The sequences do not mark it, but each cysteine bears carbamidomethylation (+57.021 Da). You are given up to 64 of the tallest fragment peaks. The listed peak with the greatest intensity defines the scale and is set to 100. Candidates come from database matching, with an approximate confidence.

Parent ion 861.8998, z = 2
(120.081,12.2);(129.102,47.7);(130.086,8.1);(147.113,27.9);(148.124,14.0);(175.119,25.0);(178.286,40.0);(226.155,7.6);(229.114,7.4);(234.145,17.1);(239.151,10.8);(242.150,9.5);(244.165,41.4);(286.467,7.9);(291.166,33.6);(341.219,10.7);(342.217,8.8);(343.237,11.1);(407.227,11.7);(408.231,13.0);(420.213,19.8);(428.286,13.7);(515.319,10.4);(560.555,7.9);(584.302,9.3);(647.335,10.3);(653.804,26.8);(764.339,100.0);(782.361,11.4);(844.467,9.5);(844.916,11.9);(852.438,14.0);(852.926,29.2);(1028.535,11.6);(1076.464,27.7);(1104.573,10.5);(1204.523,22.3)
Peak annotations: 147.113 -> y1 +K, 234.145 -> y2 +S, 291.166 -> y3 +G, 420.213 -> y4 +E, 647.335 -> y6 +QV, 653.804 -> y11^2, 1076.464 -> b9, 1204.523 -> b10 +Q, 129.102 -> y1-H2O, 130.086 -> y1-NH3
Sequences that fit: {"TSLDSRDWDQVEGSK": 0.99}
PTMs: none; Intensity explained: 34%; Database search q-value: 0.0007; Species: Mus musculus; Residues whose order the peaks leave open: T1-D4, S5-D9

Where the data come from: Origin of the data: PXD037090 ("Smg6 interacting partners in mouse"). The material is from Mus musculus. The sample: material: chromatoid body from testis; genotype: control (Smg6 floxed, Ngn3-Cre negative); extract: DDX4 immunoprecipitation (chromatoid body isolation). Protein digestion was performed with trypsin. The peptide ions were fragmented by HCD; the mass spectrometer was LTQ Orbitrap Elite.